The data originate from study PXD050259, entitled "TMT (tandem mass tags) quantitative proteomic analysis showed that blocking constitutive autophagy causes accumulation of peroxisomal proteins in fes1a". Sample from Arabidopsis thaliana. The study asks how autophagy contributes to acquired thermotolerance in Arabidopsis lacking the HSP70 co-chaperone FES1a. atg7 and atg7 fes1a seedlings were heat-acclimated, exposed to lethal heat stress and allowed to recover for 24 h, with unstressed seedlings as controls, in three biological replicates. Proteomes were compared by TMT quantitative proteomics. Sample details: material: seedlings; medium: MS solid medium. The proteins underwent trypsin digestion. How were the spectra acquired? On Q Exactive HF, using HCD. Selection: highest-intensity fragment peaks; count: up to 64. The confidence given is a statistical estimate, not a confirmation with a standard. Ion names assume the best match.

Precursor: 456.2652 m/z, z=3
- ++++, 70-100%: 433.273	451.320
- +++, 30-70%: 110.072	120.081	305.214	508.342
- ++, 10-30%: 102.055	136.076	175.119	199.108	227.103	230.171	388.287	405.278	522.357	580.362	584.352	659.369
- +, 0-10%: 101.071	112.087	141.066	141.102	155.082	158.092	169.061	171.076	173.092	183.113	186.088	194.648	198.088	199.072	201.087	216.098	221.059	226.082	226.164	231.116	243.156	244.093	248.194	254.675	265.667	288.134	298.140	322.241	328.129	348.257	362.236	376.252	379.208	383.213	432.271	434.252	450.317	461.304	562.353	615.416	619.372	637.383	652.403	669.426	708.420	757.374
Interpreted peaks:
mz,ion
451.320,y1
226.164,y1^2
508.342,y2
254.675,y2^2
637.383,y3
708.420,y4
433.273,b1
659.369,b3
619.372,y3-18
405.278,a1
298.140,internal PEA
101.071,immonium Q
102.055,immonium E
305.214,cleaved tag
Putative peptide: [TMTpro]-QPEAEGK[TMTpro], probability 98%
Calculated mass: 1365.7749 Da; Precursor mass error: -0.8 ppm; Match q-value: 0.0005; Measured neutral mass: 1365.774 Da